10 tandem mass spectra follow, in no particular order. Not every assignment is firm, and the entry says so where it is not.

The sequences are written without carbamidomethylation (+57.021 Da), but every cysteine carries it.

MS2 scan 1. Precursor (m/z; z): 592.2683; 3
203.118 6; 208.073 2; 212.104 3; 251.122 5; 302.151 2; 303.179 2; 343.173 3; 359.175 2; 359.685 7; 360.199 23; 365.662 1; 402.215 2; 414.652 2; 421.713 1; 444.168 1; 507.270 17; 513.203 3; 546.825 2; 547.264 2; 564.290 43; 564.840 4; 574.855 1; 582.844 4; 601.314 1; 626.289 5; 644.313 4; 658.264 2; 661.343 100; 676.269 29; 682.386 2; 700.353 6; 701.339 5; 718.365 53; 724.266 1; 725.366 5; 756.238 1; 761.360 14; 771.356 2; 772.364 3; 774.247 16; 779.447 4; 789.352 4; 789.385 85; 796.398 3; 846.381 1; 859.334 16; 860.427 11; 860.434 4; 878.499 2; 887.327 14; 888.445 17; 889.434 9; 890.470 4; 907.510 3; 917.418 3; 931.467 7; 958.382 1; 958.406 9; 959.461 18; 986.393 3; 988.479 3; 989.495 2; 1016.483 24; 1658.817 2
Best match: YGS[+79.9663]RDDLVAGPGFGGAR
Match confidence: 99%
Intensity explained: 63% | Source protein: Palmitoyltransferase ZDHHC8 (ZDHHC8, Q9ULC8)
Ions assigned: int. GPG (212.104) | int. PGF (302.151) | y3 (303.179) | y4-NH3 (343.173) | int. GPGF (359.175) | y8²⁺ (359.685) | y4 (360.199) | b7²⁺ (444.168) | y5 (507.270) | y6-NH3 (547.264) | y6 (564.290) | y7-NH3 (644.313) | y7 (661.343) | b6-H3PO4 (676.269) | y8-NH3 (701.339) | y8 (718.365) | b6-H2O (756.238) | b6 (774.247) | b7-H3PO4 (789.352) | a7 (859.334) | b7 (887.327) | a8 (958.406) | b9-H3PO4 (959.461) | b8 (986.393) | b10-H3PO4 (1016.483)

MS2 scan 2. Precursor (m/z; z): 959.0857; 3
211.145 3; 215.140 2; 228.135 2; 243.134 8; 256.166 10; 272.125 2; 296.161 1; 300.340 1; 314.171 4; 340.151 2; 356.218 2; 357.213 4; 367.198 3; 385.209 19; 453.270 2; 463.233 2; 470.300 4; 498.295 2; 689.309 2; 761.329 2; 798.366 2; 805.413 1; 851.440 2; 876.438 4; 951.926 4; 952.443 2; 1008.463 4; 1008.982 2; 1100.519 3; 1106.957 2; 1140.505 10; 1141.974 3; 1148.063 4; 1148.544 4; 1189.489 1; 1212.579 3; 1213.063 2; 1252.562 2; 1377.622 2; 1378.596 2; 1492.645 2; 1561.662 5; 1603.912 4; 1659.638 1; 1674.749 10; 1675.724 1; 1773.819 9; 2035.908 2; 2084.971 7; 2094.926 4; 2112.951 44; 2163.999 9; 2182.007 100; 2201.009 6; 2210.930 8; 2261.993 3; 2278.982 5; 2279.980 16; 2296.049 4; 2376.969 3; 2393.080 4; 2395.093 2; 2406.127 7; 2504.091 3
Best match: AAIELPS[+79.9663]LEVLS[+79.9663]DQEEDREQCGVK
Match confidence: 99%
Intensity explained: 32% | Source protein: Eukaryotic translation initiation factor 2-alpha kinase 1 (EIF2AK1, Q9BQI3)
Ions assigned: b3 (256.166) | int. AIE-H2O (296.161) | int. AIE (314.171) | int. IEL (356.218) | a4 (357.213) | b4-H2O (367.198) | b4 (385.209) | int. IELP (453.270) | y4 (463.233) | a5 (470.300) | b5 (498.295) | y11²⁺ (689.309) | y7 (876.438) | y16-H3PO4²⁺ (951.926) | y17-H3PO4²⁺ (1008.463) | y19-H3PO4²⁺ (1140.505) | y19²⁺ (1189.489) | y11 (1377.622) | y12 (1492.645) | y13-H3PO4 (1561.662) | y13 (1659.638) | y14-H3PO4 (1674.749) | y15-H3PO4 (1773.819) | y19-H3PO4 (2279.980) | y20-H3PO4 (2393.080)

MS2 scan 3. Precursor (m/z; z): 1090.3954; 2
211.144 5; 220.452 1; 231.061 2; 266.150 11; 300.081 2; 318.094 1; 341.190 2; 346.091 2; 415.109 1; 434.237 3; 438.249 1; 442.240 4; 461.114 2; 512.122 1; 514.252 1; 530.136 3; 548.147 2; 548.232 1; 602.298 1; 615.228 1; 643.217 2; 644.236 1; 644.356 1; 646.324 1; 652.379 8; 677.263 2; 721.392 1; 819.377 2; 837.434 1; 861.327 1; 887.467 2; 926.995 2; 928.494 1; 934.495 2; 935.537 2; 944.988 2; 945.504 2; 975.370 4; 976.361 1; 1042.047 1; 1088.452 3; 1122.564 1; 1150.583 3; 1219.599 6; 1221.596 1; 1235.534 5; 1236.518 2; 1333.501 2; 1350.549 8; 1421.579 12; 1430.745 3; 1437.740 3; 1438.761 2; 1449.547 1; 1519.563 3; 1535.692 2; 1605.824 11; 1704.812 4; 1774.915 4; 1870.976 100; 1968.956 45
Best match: DDDDSIADFLNS[+79.9663]DEEEDR
Match confidence: 99%
Intensity explained: 17% | Source protein: Zinc finger HIT domain-containing protein 3 (ZNHIT3, Q15649)
Ions assigned: b2 (231.061) | a3 (318.094) | b3 (346.091) | b4 (461.114) | b5-H2O (530.136) | b5 (548.147) | y4 (548.232) | b6-H2O (643.217) | y7-H3PO4 (861.327) | y16²⁺ (975.370) | b9-H2O (976.361) | y9-H3PO4 (1088.452) | y10-H3PO4 (1235.534) | y10 (1333.501) | y11-H3PO4 (1350.549) | y12-H3PO4 (1421.579) | y12 (1519.563)

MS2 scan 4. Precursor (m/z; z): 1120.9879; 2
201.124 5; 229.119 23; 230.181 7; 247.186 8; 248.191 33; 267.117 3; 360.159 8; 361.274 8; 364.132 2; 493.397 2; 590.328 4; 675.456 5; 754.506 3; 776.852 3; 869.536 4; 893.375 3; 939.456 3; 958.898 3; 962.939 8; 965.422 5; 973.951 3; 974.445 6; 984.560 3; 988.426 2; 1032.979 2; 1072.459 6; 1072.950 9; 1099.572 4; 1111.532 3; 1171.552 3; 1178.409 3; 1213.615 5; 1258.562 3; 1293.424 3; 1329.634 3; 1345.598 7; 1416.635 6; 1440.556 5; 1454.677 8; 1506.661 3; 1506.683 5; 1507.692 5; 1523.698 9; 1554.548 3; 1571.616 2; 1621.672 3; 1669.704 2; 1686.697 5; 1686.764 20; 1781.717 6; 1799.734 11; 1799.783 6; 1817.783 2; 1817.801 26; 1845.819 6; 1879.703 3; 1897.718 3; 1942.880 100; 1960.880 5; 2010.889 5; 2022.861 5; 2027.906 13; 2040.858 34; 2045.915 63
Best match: LSPPSSSAASSYS[+79.9663]FSDLNSTR
Match confidence: 60%
Alternative assignments: LSPPSSSAASS[+79.9663]YSFSDLNSTR 20%
The doubt is over which residue is modified.
Ions assigned for the leading candidate: b2 (201.124) | y5 (590.328) | y8 (939.456) | y10-H3PO4 (1171.552) | y11-H3PO4 (1258.562) | y12-H3PO4 (1345.598) | y13-H3PO4 (1416.635) | y18-H3PO4 (1845.819) | y19-H3PO4 (1942.880) | y19-H2O (2022.861) | y19 (2040.858)

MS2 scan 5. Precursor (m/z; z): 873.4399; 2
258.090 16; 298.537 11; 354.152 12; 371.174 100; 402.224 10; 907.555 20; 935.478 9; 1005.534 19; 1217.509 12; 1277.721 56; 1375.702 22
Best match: CPLPCIPTLIGT[+79.9663]PVK
Match confidence: 55%
Alternative assignments: CPLPCIPT[+79.9663]LIGTPVK 5%
The doubt is over which residue is modified.
Ions assigned for the leading candidate: b2 (258.090) | b3 (371.174) | y9-H3PO4 (907.555) | y9 (1005.534) | y12-H3PO4 (1277.721) | y12 (1375.702)

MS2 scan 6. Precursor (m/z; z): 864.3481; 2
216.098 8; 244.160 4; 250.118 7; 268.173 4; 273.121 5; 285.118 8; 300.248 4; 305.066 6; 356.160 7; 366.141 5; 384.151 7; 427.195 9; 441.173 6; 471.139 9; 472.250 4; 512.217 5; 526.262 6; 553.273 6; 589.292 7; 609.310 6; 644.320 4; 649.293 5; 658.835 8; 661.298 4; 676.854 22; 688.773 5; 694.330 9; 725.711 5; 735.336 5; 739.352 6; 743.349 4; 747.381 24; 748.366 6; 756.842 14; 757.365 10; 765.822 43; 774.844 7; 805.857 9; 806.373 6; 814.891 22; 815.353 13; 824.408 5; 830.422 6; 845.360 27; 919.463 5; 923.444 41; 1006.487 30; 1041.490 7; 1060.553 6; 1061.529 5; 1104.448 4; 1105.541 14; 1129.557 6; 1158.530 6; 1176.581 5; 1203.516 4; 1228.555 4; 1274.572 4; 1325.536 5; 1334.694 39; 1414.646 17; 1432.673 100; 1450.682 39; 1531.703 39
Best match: SQS[+79.9663]AAVT[+79.9663]PSSTTSSTR
Match confidence: 50%
Alternative assignments: S[+79.9663]QSAAVT[+79.9663]PSSTTSSTR 40%
The doubt is over which residue is modified.
Source protein: Proteasomal ubiquitin receptor ADRM1 (ADRM1, Q16186)
Ions assigned for the leading candidate: b2 (216.098) | b3-H3PO4 (285.118) | b4-H3PO4 (356.160) | b5-H3PO4 (427.195) | b6-H3PO4 (526.262) | y11-H3PO4²⁺ (553.273) | y7 (739.352) | precursor-H3PO4²⁺ (815.353) | y9 (923.444) | y10-H3PO4 (1006.487) | y10 (1104.448) | y11-H3PO4 (1105.541) | y12-H3PO4 (1176.581) | y11 (1203.516) | y12 (1274.572) | y14-H3PO4 (1414.646)

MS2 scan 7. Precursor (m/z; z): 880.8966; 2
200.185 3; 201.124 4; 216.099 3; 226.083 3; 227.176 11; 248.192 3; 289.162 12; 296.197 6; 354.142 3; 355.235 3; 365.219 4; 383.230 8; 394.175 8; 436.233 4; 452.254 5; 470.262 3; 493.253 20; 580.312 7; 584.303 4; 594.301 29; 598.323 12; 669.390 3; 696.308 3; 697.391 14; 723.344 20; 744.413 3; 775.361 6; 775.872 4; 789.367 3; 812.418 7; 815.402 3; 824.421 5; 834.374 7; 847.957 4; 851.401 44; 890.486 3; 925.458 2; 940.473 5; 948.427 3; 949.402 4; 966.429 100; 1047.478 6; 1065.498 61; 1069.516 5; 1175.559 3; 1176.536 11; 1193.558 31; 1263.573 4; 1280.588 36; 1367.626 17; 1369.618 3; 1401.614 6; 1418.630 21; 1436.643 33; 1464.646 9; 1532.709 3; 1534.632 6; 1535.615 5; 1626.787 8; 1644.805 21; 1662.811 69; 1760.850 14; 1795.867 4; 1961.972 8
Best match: LIS[+79.9663]SSQVDQETGFNR
Match confidence: 99%
Intensity explained: 69% | Source protein: E3 ubiquitin-protein ligase Praja-2 (PJA2, O43164)
Ions assigned: int. SQ (216.099) | b2 (227.176) | y2 (289.162) | b3-H3PO4 (296.197) | b4-H3PO4 (383.230) | b3 (394.175) | y3 (436.233) | b5-H3PO4 (470.262) | y4 (493.253) | y5 (594.301) | b6-H3PO4 (598.323) | b7-H3PO4 (697.391) | y6 (723.344) | y14-H3PO4²⁺ (775.361) | b8-H3PO4 (812.418) | y7-NH3 (834.374) | y7 (851.401) | b9-H3PO4 (940.473) | y8-H2O (948.427) | y8-NH3 (949.402) | y8 (966.429) | y9-H2O (1047.478) | y9 (1065.498) | b10-H3PO4 (1069.516) | y10-H2O (1175.559) | y10-NH3 (1176.536) | y10 (1193.558) | y11-NH3 (1263.573) | y11 (1280.588) | y12 (1367.626) | y13-H3PO4 (1436.643) | y13 (1534.632)

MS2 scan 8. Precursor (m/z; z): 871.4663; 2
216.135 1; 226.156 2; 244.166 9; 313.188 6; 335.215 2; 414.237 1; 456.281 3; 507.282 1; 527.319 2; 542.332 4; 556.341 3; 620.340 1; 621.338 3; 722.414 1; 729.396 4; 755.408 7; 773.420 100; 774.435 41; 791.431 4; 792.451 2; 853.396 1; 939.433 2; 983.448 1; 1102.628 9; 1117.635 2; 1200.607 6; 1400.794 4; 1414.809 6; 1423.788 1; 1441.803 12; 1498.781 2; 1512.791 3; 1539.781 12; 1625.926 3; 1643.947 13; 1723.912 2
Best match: KTPSKPPAQLS[+79.9663]PSVPK
Match confidence: 90%
Intensity explained: 18% | Source protein: DNA repair protein XRCC1 (XRCC1, P18887)
Ions assigned: y2-H2O (226.156) | y2 (244.166) | b4 (414.237) | y5 (527.319) | b5 (542.332) | y11-H3PO4 (1102.628) | b11-H3PO4 (1117.635) | y11 (1200.607) | b14-H3PO4 (1400.794) | y14-H3PO4 (1414.809) | b14 (1498.781) | y14 (1512.791)

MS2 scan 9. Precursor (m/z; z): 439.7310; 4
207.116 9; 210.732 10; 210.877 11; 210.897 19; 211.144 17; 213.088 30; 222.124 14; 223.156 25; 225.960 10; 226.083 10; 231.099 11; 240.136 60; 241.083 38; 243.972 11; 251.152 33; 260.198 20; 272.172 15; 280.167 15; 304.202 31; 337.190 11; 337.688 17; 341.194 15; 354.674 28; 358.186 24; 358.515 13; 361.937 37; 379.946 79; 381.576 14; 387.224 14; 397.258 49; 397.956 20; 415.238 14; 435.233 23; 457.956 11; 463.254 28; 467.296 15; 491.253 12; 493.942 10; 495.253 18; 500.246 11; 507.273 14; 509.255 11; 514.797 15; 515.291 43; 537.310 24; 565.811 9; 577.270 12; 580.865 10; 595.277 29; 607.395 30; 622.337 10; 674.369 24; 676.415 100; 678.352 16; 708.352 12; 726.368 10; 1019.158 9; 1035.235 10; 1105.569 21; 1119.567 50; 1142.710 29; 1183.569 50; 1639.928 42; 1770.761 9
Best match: EEEKPLQKS[+79.9663]PLHIK
Match confidence: 90%
Intensity explained: 27% | Source protein: Telomere-associated protein RIF1 (RIF1, Q5UIP0)
Ions assigned: a2 (231.099) | b2-H2O (241.083) | y2 (260.198) | y5²⁺ (304.202) | y3 (397.258) | precursor-H3PO4⁴⁺ (415.238) | precursor-H2O⁴⁺ (435.233) | b5-H2O (595.277) | y5 (607.395) | y6-H3PO4 (676.415) | b6 (726.368) | y10-H3PO4 (1142.710)

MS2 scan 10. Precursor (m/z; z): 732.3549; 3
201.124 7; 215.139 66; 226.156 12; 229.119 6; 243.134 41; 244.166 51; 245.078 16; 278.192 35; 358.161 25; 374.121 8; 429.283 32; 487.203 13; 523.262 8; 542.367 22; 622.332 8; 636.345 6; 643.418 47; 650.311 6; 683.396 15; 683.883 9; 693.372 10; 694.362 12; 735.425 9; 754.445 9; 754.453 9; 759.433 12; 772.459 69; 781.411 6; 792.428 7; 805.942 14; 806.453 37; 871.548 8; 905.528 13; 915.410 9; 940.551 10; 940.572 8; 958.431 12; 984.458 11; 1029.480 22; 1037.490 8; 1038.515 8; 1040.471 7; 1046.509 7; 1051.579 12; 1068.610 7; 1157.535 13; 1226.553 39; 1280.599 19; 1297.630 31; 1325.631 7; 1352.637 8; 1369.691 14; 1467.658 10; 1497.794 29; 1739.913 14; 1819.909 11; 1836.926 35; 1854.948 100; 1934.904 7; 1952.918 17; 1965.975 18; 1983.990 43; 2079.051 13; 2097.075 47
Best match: LEDELKDDAQS[+79.9663]VETLGKPK
Match confidence: 99%
Intensity explained: 65% | Source protein: Protein ELYS (AHCTF1, Q8WYP5)
Ions assigned: int. VE-CO (201.124) | a2 (215.139) | y2-H2O (226.156) | int. VE (229.119) | b2 (243.134) | y2 (244.166) | int. ED (245.078) | b3 (358.161) | int. EDE (374.121) | y4 (429.283) | b4 (487.203) | y5 (542.367) | y6 (643.418) | y7-H2O (754.445) | y7 (772.459) | y15-H3PO4²⁺ (805.942) | y9-H3PO4 (940.551) | b8 (958.431) | b9 (1029.480) | y9 (1038.515) | y10-H3PO4 (1068.610) | b10 (1157.535) | b11-H3PO4 (1226.553) | b12-H3PO4 (1325.631) | y12 (1352.637) | y13-H3PO4 (1369.691) | y13 (1467.658) | y14-H3PO4 (1497.794) | y16-H3PO4 (1739.913) | y16-H2O (1819.909) | y17-H3PO4 (1854.948) | y17-H2O (1934.904) | y17 (1952.918) | y18-H3PO4 (1983.990)

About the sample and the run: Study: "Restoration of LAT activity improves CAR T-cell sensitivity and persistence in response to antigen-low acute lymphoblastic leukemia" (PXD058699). organism=Homo sapiens. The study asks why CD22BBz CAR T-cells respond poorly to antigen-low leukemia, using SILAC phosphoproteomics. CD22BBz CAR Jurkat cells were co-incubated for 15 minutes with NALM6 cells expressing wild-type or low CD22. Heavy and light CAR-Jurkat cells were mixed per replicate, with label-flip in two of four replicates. The peptides result from digestion with trypsin. Run on Q Exactive HF-X. These are deconvoluted peaks, so an ion of higher charge, the precursor included, can appear at its 1+ m/z.